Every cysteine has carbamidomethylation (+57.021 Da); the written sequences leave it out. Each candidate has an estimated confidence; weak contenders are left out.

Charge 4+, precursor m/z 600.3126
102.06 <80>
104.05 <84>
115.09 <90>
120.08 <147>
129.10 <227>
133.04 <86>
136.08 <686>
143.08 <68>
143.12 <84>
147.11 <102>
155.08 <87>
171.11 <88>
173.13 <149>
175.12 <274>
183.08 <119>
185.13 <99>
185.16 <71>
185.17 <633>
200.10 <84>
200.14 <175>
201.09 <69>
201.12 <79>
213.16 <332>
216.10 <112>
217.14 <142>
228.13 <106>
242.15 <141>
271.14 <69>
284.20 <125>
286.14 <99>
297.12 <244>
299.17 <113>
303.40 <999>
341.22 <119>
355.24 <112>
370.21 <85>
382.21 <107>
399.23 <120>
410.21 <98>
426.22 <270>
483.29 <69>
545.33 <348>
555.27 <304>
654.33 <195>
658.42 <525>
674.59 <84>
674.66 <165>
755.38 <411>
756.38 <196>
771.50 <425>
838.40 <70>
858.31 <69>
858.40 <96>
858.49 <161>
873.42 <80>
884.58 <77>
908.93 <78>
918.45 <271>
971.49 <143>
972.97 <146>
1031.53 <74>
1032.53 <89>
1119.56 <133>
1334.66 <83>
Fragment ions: nothing assigned
Best match: not identified

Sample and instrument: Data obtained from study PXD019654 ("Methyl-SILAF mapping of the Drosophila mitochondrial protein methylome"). In terms of species, the sample is from Drosophila melanogaster. enzyme=trypsin. The fragmentation method was HCD.